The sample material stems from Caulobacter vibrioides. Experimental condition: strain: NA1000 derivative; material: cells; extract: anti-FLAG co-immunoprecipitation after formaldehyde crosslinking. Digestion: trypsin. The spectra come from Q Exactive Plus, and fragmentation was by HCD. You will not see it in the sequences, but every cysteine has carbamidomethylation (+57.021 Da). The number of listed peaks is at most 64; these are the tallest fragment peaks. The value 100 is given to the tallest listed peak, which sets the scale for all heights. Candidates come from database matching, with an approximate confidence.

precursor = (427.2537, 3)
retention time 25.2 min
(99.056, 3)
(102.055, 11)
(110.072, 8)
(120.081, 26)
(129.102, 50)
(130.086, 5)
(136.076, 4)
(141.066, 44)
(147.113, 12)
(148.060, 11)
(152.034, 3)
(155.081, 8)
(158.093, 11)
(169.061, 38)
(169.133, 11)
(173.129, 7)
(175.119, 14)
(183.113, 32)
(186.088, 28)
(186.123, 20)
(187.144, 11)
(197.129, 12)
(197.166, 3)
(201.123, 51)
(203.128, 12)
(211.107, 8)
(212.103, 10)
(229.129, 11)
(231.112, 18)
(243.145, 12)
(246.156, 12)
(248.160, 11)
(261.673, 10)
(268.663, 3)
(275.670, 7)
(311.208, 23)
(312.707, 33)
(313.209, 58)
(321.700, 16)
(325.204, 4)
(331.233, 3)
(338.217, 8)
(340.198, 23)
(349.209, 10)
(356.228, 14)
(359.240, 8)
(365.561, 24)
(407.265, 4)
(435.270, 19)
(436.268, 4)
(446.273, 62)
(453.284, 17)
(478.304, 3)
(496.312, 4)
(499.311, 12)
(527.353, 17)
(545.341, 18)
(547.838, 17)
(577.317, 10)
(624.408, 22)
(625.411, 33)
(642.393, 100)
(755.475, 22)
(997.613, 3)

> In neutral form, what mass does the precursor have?
M = (m/z − 1.00728) × 3 = 1278.739 Da.

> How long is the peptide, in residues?
Number of residues: 13.

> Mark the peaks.
  175.119 y1+ +R
  246.156 y2+ +A
  359.240 y3+ +I
  446.273 y4+ +S
  545.341 y5+ +V
  642.393 y6+ +P
  321.700 y6++
  755.475 y7+ +L
  997.613 y10+ +GGK
  499.311 y10++
  547.838 y11++ +P
  365.561 y11+++
  186.088 b2+ +AN
  229.129 y2-NH3+
  169.061 b2-NH3+
  158.093 a2+
  212.103 internal PGG
  243.145 internal GGK
  340.198 internal PGGK
  356.228 internal GGKL
  453.284 internal PGGKL

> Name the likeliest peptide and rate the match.
  ANPGGKLPVSIAR	99%